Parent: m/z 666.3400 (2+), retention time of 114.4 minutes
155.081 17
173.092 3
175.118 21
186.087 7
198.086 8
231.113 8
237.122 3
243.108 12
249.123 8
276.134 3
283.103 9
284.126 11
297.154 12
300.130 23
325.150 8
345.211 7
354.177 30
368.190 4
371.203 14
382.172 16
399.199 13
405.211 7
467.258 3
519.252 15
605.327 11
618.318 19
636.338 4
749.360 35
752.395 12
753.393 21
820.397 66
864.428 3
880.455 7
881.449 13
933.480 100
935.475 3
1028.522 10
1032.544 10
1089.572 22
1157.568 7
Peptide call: GGQGVIAMVTNER
Assignment confidence: confident
Lower-ranked matches: -
Mods: none; Formula: C54H94N18O19S; Monoisotopic mass: 1330.6663 Da; Intensity explained: 66%; Bonds covered: 9 of 12; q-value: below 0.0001; Protein match: DNA gyrase subunit A (gyrA, P48372); Protein positions: 811-823; Organism: Pseudomonas aeruginosa; Precursor neutral mass: 1330.665 Da
Ions assigned: 175.12 y1+, 186.09 int(GQ), 243.11 b3+, 283.10 b4-NH3+, 300.13 b4+, 371.20 a5+, 382.17 b5-NH3+, 399.20 b5+, 519.25 y4+, 618.32 y5+, 749.36 y6+, 820.40 y7+, 933.48 y8+, 1028.52 b11+, 1032.54 y9+, 1089.57 y10+, 1157.57 b12+
Likely co-fragmented peptide: ATEFQFTVTER/2 at m/z 664.83, with 173.09 b2+, 405.21 y3+, 605.33 y5+, 752.40 y6+, 880.46 y7+

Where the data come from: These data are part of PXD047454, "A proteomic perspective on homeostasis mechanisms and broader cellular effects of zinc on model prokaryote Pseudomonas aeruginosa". The sample was sourced from Pseudomonas aeruginosa PAO1. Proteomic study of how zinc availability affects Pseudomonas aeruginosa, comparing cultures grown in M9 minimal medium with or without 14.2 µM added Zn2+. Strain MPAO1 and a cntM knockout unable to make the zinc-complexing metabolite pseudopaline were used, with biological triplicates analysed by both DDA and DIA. Sample details: material: cells; medium: M9 minimal medium; time: 16 h (mid-log phase). The proteins were cleaved with trypsin. Acquisition was done on Q Exactive.